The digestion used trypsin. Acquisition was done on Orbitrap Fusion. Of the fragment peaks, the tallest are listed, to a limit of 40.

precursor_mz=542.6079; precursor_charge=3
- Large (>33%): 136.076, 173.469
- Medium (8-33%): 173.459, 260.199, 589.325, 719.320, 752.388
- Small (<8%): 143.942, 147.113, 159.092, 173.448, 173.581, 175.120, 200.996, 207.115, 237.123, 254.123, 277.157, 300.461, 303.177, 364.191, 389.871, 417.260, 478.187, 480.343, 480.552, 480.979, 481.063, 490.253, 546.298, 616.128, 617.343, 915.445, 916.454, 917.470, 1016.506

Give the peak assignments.
147.11: y1 +K, 260.20: y2 +L, 490.25: y4 +DD, 589.33: y5 +V, 752.39: y6 +Y, 915.45: y7 +Y, 1016.51: y8 +T, 277.16: b2 +LY, 364.19: b3 +S, 136.08: immonium Y, 916.45: y7 M+1

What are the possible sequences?
#1 LYSFVTYYVDDLK	almost certain

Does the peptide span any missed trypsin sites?
It has none.

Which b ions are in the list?
b2 and b3.

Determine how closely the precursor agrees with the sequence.
We calculate m/z 542.6081, so the error is -0.4 ppm.